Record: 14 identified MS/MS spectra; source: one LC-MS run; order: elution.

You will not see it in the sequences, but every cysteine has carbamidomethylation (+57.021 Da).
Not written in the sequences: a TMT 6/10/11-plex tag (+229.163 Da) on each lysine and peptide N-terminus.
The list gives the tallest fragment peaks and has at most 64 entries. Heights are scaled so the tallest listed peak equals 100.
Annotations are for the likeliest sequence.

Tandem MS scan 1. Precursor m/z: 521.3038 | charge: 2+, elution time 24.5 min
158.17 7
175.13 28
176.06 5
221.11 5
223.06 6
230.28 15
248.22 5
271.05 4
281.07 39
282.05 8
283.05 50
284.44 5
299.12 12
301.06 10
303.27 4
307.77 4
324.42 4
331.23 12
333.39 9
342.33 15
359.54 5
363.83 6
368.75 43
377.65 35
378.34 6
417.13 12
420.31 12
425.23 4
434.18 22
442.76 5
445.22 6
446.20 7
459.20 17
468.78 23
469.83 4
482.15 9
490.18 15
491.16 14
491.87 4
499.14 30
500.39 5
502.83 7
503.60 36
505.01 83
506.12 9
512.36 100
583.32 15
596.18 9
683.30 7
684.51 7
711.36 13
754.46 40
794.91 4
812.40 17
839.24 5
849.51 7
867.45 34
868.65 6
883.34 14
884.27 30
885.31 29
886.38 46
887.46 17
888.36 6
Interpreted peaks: 175.13 = y1 +R | 446.20 = y4 +SAL | 583.32 = y5 +H | 711.36 = y6 +Q | 331.23 = b1 +T | 459.20 = b2 +Q | 596.18 = b3 +H | 683.30 = b4 +S | 754.46 = b5 +A | 377.65 = b5 2+ | 867.45 = b6 +L | 158.17 = y1-NH3 | 849.51 = b6-H2O | 303.27 = a1 | 342.33 = b4 2+ or y3-NH3 | 512.36 = precursor-H2O 2+
Leading candidate: TQHSALR
Estimated confidence: very high, 99%
Not ruled out: n/a

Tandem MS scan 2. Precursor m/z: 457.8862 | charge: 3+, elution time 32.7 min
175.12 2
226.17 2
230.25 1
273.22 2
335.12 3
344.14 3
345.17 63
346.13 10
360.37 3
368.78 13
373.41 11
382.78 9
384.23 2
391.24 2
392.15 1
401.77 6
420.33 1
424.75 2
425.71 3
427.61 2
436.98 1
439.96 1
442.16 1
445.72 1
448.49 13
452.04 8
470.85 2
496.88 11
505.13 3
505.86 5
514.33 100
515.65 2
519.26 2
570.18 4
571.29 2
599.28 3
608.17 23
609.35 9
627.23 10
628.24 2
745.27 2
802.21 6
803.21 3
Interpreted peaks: 335.12 = y2 +CR | 608.17 = y4 +CL | 745.27 = y5 +H | 373.41 = y5 2+ | 802.21 = y6 +G | 401.77 = y6 2+ | 514.33 = y8 2+ +PQ | 345.17 = b1 +D | 442.16 = b2 +P | 570.18 = b3 +Q | 627.23 = b4 +G | 382.78 = b5 2+ +H | 519.26 = b7 2+ +CL | 452.04 = precursor-H2O 3+ | 571.29 = b3 isotope | 609.35 = y4 isotope | 628.24 = b4 isotope | 803.21 = y6 isotope
Leading candidate: DPQGHCLCR
Estimated confidence: very high, 99%
Not ruled out: n/a

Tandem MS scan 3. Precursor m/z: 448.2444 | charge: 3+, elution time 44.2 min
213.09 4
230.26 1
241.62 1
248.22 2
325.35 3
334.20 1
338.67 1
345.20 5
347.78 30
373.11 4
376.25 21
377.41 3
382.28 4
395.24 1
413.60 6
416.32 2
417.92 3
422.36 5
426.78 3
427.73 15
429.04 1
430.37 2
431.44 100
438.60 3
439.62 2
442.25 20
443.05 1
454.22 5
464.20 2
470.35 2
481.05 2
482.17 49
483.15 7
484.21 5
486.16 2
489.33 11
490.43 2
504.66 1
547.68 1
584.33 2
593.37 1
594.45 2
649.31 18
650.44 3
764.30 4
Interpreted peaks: 376.25 = y1 +K | 489.33 = y2 +L | 649.31 = y3 +C | 764.30 = y4 +D | 431.44 = y5 2+ +P | 345.20 = b1 +D | 482.17 = b2 +H | 347.78 = b4 2+ +PD | 427.73 = b5 2+ +C | 464.20 = b2-H2O | 454.22 = a2 | 442.25 = precursor-H2O 3+ | 377.41 = y1 isotope | 483.15 = b2 isotope | 490.43 = y2 isotope | 650.44 = y3 isotope
Leading candidate: DHPDCLK
Estimated confidence: very high, 99%
Not ruled out: n/a

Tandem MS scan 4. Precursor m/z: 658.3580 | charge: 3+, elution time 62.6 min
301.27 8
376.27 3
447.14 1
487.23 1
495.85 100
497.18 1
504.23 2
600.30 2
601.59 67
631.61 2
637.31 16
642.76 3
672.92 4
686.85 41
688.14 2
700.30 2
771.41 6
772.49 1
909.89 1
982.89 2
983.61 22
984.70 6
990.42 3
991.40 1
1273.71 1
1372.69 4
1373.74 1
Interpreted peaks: 376.27 = y1 +K | 504.23 = y2 +Q | 301.27 = y3 2+ +P | 771.41 = y5 +AV | 983.61 = y7 +PD | 990.42 = b9 | 495.85 = b9 2+ | 1273.71 = b12 +PDA | 637.31 = b12 2+ | 1372.69 = b13 +V | 686.85 = b13 2+ | 642.76 = y10-H2O 2+ | 601.59 = y3 or b11 2+ | 772.49 = y5 isotope | 984.70 = y7 isotope | 991.40 = b9 isotope | 1373.74 = b13 isotope
Leading candidate: RGGGGGFGDPDAVPQK
Estimated confidence: high, 90%
Not ruled out: n/a

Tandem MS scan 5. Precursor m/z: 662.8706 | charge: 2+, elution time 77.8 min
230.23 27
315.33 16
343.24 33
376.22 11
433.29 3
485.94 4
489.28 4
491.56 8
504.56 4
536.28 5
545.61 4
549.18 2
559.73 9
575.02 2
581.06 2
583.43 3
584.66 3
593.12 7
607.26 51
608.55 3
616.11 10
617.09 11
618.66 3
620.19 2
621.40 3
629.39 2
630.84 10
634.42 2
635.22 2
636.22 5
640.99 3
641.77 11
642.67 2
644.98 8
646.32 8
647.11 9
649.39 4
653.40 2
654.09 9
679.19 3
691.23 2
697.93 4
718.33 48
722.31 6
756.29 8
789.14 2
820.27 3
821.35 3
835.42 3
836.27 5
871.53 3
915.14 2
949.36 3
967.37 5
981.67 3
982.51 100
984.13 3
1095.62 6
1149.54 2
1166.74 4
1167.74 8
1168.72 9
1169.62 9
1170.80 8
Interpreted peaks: 376.22 = y1 +K | 536.28 = y2 +C | 607.26 = y3 +A | 722.31 = y4 +D | 982.51 = y6 +PY | 491.56 = y6 2+ | 343.24 = b1 +L | 718.33 = b4 +PYD | 949.36 = b6 +AC | 315.33 = a1 | 654.09 = precursor-H2O 2+
Leading candidate: LPYDACK
Estimated confidence: very high, 98%
Not ruled out: n/a

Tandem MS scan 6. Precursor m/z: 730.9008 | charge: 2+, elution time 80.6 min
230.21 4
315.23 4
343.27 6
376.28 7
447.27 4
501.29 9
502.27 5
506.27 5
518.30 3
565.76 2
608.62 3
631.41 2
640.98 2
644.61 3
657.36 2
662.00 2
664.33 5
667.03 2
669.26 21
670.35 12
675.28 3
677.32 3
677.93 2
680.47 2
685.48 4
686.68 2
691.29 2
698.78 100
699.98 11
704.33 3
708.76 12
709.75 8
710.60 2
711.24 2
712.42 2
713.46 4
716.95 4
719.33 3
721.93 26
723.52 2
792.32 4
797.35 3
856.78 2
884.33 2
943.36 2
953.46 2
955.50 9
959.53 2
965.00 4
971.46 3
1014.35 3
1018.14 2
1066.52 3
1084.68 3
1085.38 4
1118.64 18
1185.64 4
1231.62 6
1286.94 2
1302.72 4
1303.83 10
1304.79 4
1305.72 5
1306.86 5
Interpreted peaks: 664.33 = y6 | 792.32 = y7 +Q | 955.50 = y8 +Y | 1118.64 = y9 +Y | 343.27 = b1 +L | 506.27 = b2 +Y | 669.26 = b3 +Y | 797.35 = b4 +Q | 971.46 = b6 +SS | 1084.68 = b7 +L | 1185.64 = b8 +T | 953.46 = b6-H2O | 1066.52 = b7-H2O | 315.23 = a1 | 721.93 = precursor-H2O 2+
Leading candidate: LYYQSSLTTR
Estimated confidence: very high, 99%
Not ruled out: n/a

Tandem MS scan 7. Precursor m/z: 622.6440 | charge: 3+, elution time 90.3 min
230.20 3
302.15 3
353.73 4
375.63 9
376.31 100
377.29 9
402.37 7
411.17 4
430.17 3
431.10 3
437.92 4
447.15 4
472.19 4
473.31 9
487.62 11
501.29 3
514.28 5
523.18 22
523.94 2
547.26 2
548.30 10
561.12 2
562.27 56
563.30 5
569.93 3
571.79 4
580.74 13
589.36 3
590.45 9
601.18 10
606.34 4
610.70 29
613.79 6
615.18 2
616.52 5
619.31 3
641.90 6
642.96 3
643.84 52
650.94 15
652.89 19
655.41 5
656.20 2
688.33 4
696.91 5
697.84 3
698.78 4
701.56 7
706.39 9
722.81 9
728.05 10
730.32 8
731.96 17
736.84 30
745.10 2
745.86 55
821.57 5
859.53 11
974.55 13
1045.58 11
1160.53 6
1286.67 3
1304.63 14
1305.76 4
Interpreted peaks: 376.31 = y1 +K | 562.27 = y2 +W | 619.31 = y3 +G | 706.39 = y4 +S | 353.73 = y4 2+ | 821.57 = y5 +D | 472.19 = b2 +LE | 601.18 = b3 +E | 730.32 = b4 +E | 859.53 = b5 +E | 974.55 = b6 +D | 487.62 = b6 2+ | 1045.58 = b7 +A | 523.18 = b7 2+ | 1160.53 = b8 +D | 580.74 = b8 2+ | 1304.63 = b10 +SG | 652.89 = b10 2+ | 745.86 = b11 2+ +W | 514.28 = b7-H2O 2+ | 571.79 = b8-H2O 2+ | 1286.67 = b10-H2O | 643.84 = b10-H2O 2+ | 736.84 = b11-H2O 2+ | 377.29 = y1 isotope | 563.30 = y2 isotope | 1305.76 = b10 isotope
Leading candidate: LEEEEDADSGWK
Estimated confidence: very high, 99%
Not ruled out: n/a

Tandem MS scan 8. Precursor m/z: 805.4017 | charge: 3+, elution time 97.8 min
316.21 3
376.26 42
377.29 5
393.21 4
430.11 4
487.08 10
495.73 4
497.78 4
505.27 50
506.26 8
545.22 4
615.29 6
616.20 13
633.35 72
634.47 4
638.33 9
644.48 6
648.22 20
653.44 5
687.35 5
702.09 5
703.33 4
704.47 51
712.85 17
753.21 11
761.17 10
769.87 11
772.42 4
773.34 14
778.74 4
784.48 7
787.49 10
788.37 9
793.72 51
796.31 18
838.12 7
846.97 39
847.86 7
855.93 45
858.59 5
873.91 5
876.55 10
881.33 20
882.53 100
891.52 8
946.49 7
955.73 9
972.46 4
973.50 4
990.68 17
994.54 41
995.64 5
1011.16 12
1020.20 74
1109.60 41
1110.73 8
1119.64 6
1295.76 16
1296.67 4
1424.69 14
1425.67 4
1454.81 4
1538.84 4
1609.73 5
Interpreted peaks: 376.26 = y1 +K | 505.27 = y2 +E | 633.35 = y3 +Q | 704.47 = y4 +A | 876.55 = y6 +AT | 990.68 = y7 +N | 495.73 = y7 2+ | 1119.64 = y8 +E | 653.44 = y9 2+ +W | 393.21 = b1 +Y | 638.33 = b4 +SSA | 753.21 = b5 +D | 881.33 = b6 +Q | 994.54 = b7 +I | 1109.60 = b8 +D | 1295.76 = b9 +W | 648.22 = b9 2+ | 1424.69 = b10 +E | 712.85 = b10 2+ | 1538.84 = b11 +N | 769.87 = b11 2+ | 1609.73 = b12 +A | 855.93 = b13 2+ +T | 891.52 = b14 2+ +A | 955.73 = b15 2+ +Q | 1020.20 = b16 2+ +E | 615.29 = y3-H2O | 687.35 = y4-NH3 | 787.49 = y5-H2O | 858.59 = y6-H2O | 972.46 = y7-H2O | 973.50 = y7-NH3 | 644.48 = y9-H2O 2+ | 761.17 = b11-H2O 2+ | 796.31 = b12-H2O 2+ | 846.97 = b13-H2O 2+ | 882.53 = b14-H2O 2+ | 946.49 = b15-H2O 2+ | 1011.16 = b16-H2O 2+ | 377.29 = y1 isotope | 506.26 = y2 isotope | 634.47 = y3 isotope | 995.64 = b7 isotope | 1110.73 = b8 isotope | 1296.67 = b9 isotope | 1425.67 = b10 isotope
Leading candidate: YSSADQIDWENATAQEK
Estimated confidence: very high, 99%
Not ruled out: n/a

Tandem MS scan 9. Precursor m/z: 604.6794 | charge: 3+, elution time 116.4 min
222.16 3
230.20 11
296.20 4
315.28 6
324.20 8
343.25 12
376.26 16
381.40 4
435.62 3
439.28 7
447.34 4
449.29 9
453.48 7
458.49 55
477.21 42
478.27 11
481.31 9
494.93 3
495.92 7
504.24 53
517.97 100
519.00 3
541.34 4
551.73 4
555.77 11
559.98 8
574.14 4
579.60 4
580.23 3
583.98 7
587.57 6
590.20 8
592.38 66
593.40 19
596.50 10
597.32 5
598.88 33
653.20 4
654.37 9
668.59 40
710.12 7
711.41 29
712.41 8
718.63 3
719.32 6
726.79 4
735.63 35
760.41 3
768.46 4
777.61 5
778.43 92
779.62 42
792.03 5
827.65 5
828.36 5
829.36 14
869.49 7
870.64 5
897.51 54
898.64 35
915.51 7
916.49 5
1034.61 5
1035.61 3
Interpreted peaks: 376.26 = y1 +K | 477.21 = y2 +T | 592.38 = y3 +D | 778.43 = y4 +W | 915.51 = y5 +H | 735.63 = y10 2+ | 343.25 = b1 +L | 541.34 = b3 +PT | 654.37 = b4 +L | 711.41 = b5 +G | 897.51 = b6 +W | 1034.61 = b7 +H | 517.97 = b7 2+ | 668.59 = b9 2+ +WD | 760.41 = y4-H2O | 315.28 = a1 | 449.29 = b6 2+ or y5-H2O 2+ | 458.49 = y5 2+ or y9 3+ | 598.88 = precursor-H2O 3+ | 478.27 = y2 isotope | 593.40 = y3 isotope | 712.41 = b5 isotope | 779.62 = y4 isotope | 898.64 = b6 isotope | 916.49 = y5 isotope | 1035.61 = b7 isotope
Leading candidate: LPTLGWHWDTK
Estimated confidence: very high, 99%
Not ruled out: n/a

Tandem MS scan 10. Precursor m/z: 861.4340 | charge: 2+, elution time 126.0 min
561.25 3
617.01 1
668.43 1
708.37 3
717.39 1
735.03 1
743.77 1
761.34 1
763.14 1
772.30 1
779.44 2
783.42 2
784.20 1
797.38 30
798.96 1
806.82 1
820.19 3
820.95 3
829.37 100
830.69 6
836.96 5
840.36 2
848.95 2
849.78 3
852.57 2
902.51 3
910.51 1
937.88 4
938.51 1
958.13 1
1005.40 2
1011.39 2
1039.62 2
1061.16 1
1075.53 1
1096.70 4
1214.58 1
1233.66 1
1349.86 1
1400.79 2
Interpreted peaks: 1400.79 = b9 | 797.38 = b5-NH3 | 852.57 = precursor-H2O 2+
Leading candidate: LNIM(+15.99)PFFYEM(+15.99)R
Estimated confidence: high, 90%
Not ruled out: n/a

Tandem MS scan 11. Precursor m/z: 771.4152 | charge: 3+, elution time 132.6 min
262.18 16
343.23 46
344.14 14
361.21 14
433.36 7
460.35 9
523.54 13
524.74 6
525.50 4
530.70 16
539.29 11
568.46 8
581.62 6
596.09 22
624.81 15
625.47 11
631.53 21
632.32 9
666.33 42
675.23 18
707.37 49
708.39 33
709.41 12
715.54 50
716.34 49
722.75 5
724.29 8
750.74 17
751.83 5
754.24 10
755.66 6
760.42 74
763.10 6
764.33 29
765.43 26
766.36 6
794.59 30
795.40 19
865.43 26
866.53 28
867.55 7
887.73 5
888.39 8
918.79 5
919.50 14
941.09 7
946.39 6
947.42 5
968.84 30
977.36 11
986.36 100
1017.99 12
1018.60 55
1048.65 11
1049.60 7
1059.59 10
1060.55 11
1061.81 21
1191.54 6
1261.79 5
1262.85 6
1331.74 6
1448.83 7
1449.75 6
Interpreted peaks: 539.29 = y5 | 707.37 = y7 +PA | 764.33 = y8 +G | 865.43 = y9 +T | 433.36 = y9 2+ | 946.39 = b7 | 1059.59 = b8 +I | 1261.79 = b10 +MA | 631.53 = b10 2+ | 724.29 = b12 2+ +SV | 715.54 = b12-H2O 2+ | 794.59 = b14-H2O 2+ | 1060.55 = b20-H2O 2+ | 343.23 = b1 or y3
Leading candidate: LCIGGTDIMASVTGPAPVPAR
Estimated confidence: high, 90%
Not ruled out: n/a

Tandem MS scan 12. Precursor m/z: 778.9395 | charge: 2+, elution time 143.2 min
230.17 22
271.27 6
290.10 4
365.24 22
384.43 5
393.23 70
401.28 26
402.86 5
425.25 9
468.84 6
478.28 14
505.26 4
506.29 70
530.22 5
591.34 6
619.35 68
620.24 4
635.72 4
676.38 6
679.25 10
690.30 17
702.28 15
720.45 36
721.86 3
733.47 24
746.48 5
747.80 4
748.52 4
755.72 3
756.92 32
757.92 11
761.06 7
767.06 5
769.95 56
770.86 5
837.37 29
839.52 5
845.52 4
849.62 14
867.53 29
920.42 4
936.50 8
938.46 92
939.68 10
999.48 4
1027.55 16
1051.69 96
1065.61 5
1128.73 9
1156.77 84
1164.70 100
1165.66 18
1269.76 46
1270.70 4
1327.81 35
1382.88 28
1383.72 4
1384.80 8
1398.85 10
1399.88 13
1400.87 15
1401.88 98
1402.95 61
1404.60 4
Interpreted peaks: 401.28 = y3 +ILR | 530.22 = y4 +E | 690.30 = y5 +C | 837.37 = y6 +F | 938.46 = y7 +T | 1051.69 = y8 +L | 1164.70 = y9 +L | 393.23 = b1 +Y | 506.29 = b2 +L | 619.35 = b3 +L | 720.45 = b4 +T | 867.53 = b5 +F | 1027.55 = b6 +C | 1156.77 = b7 +E | 1269.76 = b8 +I | 1382.88 = b9 +L | 271.27 = y2-NH3 | 920.42 = y7-H2O | 702.28 = b4-H2O | 849.62 = b5-H2O | 365.24 = a1 | 478.28 = a2 | 591.34 = a3 | 839.52 = a5 | 999.48 = a6 | 769.95 = precursor-H2O 2+ | 620.24 = b3 isotope | 1165.66 = y9 isotope | 1270.70 = b8 isotope | 1383.72 = b9 isotope
Leading candidate: YLLTFCEILR
Estimated confidence: very high, 99%
Not ruled out: n/a

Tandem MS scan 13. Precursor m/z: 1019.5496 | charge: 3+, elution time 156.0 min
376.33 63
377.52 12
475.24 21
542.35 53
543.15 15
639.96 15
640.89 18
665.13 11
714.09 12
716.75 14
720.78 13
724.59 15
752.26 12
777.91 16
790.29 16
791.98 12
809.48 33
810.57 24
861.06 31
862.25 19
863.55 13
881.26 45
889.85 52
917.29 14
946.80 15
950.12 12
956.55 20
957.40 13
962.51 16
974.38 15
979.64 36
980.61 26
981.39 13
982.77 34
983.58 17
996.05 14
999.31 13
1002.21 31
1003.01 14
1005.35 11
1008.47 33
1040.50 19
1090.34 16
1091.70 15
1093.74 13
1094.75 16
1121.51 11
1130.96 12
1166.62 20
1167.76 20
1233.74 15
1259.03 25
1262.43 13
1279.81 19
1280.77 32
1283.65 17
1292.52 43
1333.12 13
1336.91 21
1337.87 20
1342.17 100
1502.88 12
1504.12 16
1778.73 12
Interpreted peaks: 376.33 = y1 +K | 475.24 = y2 +V | 962.51 = y7 | 1166.62 = y9 +GM(+15.99) | 861.06 = y14 2+ | 889.85 = y15 2+ +G | 982.77 = y16 2+ +W | 542.35 = b4 | 809.48 = b7 +PGI | 979.64 = b9 +AV | 1093.74 = b10 +N | 1279.81 = b11 +W | 1336.91 = b12 +G | 1091.70 = y8-H2O | 377.52 = y1 isotope | 980.61 = b9 isotope | 1337.87 = b12 isotope
Leading candidate: AAGLPGIAVNWGPWGDVGM(+15.99)ATSEVVK
Estimated confidence: high, 90%
Not ruled out: n/a

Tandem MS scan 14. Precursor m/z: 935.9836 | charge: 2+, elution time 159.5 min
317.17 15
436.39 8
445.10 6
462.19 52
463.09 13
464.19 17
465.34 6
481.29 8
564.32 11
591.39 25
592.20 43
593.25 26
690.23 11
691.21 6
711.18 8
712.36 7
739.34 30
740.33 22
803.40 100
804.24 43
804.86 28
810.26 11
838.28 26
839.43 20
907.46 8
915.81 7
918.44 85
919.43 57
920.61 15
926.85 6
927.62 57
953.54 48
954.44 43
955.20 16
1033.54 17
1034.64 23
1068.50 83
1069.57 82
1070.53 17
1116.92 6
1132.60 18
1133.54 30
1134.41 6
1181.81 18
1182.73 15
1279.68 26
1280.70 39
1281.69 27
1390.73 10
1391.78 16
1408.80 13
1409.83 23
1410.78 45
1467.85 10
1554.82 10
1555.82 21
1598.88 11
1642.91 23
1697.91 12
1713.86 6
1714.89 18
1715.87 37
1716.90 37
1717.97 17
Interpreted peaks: 462.19 = y4 | 591.39 = y5 +E | 690.23 = y6 +V | 803.40 = y7 +L | 918.44 = y8 +D | 1033.54 = y9 +D | 1132.60 = y10 +V | 1279.68 = y11 +F | 1554.82 = y13 +FQ | 317.17 = b1 +S | 464.19 = b2 +F | 592.20 = b3 +Q | 739.34 = b4 +F | 838.28 = b5 +V | 953.54 = b6 +D | 1068.50 = b7 +D | 1181.81 = b8 +L | 1280.70 = b9 +V | 1409.83 = b10 +E | 445.10 = y4-NH3 | 1390.73 = y12-NH3 | 1391.78 = b10-H2O | 436.39 = a2 | 564.32 = a3 | 711.18 = a4 | 926.85 = precursor-H2O 2+ | 463.09 = y4 isotope | 465.34 = b2 isotope | 691.21 = y6 isotope | 804.24 = y7 isotope | 919.43 = y8 isotope | 1182.73 = b8 isotope | 1281.69 = b9 isotope
Leading candidate: SFQFVDDLVEGMVR
Estimated confidence: very high, 99%
Not ruled out: n/a

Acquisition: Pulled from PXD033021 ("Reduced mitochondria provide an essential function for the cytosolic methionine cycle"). The material is from Paratrimastix pyriformis. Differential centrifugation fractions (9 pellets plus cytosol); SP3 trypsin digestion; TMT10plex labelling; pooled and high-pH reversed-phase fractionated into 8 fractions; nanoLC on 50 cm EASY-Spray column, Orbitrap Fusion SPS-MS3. Conditions of this sample: material: cells; tmt channels: differential centrifugation subcellular fractions (LOPIT). Proteins were cut into peptides with trypsin. Spectra were acquired by CID fragmentation; the instrument was Orbitrap Fusion. The fragment scans are low resolution (about ±0.5 m/z).